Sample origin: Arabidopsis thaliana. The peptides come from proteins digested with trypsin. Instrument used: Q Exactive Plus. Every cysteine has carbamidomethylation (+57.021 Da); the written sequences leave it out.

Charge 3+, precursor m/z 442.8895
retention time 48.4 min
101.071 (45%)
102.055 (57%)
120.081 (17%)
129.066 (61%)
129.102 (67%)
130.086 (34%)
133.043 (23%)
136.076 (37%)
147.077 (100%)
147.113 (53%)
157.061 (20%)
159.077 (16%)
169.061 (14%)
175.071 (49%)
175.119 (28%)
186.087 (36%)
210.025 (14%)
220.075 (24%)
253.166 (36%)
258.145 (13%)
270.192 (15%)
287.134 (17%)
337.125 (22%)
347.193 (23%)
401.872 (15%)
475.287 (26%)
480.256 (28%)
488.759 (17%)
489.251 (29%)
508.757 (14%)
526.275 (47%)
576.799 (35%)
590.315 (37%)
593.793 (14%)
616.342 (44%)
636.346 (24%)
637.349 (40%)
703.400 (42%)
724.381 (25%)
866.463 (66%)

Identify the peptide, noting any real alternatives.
{"SSTGQYLDKAEK": "99%"}

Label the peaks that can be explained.
immonium Q 101.071, immonium E 102.055, y1-H2O 129.102, y1-NH3 130.086, immonium Y 136.076, a2 147.077, y1 147.113, b2-H2O 157.061, internal TG 159.077, b2 175.071, internal GQ 186.087, y2-H2O 258.145, internal TGQ 287.134, y3 347.193, y4 475.287, y8-H2O++ 488.759, y8-NH3++ 489.251, y9++ 526.275, y10++ 576.799, y5 590.315, y6 703.400, y7 866.463

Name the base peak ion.
The ion a2 accounts for m/z 147.077: the first 2 residues (SS), charge 1+, minus CO.

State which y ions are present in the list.
y1, y3, y4, y5, y6, y7, y9 and y10.

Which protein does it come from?
Nodulin-related protein 2 (At1g13930, Q9XI93), residues 88 to 99 (shared; other genes: 1).

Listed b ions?
b2.